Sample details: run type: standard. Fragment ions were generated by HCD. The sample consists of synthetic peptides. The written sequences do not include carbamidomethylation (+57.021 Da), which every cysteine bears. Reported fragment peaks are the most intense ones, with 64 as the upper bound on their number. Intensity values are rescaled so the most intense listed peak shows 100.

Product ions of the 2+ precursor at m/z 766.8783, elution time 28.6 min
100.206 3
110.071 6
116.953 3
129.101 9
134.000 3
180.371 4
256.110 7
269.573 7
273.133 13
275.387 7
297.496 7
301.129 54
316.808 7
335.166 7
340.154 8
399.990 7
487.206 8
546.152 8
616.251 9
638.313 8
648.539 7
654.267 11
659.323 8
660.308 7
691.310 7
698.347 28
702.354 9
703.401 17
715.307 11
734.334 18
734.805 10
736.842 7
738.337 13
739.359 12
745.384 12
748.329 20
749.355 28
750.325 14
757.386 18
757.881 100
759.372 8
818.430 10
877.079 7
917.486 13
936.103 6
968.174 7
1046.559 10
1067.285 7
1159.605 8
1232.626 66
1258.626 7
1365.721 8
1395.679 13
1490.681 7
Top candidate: HYWEVDVEKATR
Confidence: 0.99
Alternative assignments: none
Matched intensity: 48%
Cleavages seen: 6 of 11
Neutral mass: 1531.742 Da
Identified fragments: 110.071 is imm. H, 273.133 is a2, 301.129 is b2, 487.206 is b3, 616.251 is b4, 698.347 is y11^2+, 703.401 is y6, 715.307 is b5, 757.881 is precursor-H2O^2+, 818.430 is y7, 1046.559 is y9, 1232.626 is y10, 1395.679 is y11